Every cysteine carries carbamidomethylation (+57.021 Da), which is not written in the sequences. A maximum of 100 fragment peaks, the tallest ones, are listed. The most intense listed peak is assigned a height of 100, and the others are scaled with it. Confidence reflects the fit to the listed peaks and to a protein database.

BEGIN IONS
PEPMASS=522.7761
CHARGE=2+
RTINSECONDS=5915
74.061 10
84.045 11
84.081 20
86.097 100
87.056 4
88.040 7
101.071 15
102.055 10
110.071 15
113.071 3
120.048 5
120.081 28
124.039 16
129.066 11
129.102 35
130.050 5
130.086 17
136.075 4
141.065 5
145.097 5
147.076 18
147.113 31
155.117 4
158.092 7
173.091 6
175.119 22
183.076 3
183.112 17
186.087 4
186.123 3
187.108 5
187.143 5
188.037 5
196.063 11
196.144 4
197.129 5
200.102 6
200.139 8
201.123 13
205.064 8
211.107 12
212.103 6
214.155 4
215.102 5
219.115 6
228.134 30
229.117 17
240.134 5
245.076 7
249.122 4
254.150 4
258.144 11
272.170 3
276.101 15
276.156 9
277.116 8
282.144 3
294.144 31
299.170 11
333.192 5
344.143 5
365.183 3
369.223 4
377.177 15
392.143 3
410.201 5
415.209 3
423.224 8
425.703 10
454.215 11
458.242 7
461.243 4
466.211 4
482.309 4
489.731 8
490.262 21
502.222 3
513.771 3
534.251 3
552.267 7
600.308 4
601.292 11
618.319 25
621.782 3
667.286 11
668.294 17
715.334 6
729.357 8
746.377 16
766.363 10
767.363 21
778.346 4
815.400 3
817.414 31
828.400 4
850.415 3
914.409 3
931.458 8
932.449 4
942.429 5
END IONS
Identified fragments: 175.12: y1+ +R, 377.18: y3+ +SD, 490.26: y4+ +L, 618.32: y5+ +Q, 746.38: y6+ +Q, 817.41: y7+ +A, 931.46: y8+ +N, 228.13: b2+ +LN, 299.17: b3+ +A, 158.09: y1-NH3+, 600.31: y5-H2O+, 601.29: y5-NH3+, 729.36: y6-NH3+, 365.18: y6-NH3++, 211.11: b2-NH3+, 282.14: b3-NH3+, 410.20: b4-NH3+, 200.14: a2+, 513.77: parent-H2O++, 84.05: imm. Q-NH3, 86.10: imm. L/I, 87.06: imm. N, 88.04: imm. D, 101.07: imm. Q
Best candidate: LNAQQLSDR
How sure: 0.99
Not ruled out: nothing close
Error: +1.6 ppm | Matched intensity: 37% | Bonds covered: 7 of 8 | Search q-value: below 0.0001 | Protein: Nebulin isoform X1 (neb, A0AC58GGB3) | Residues: 979-987 | Taxon: Danio rerio | Observed mass: 1043.538 Da | Order not shown by the fragments: S7-D8
Probable second peptide in the scan: AGM[Oxidation]VDEFEK [z=2] - 129.07: b2+, 147.11: y1+, 276.10: b3+, 276.16: y2+, 423.22: y3+, 552.27: y4+, 766.36: y6+

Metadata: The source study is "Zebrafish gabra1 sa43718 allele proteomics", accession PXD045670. The sample material stems from Danio rerio. Recorded for this sample: material: whole brain homogenate. Digested with trypsin. Instrument for these spectra: Q Exactive.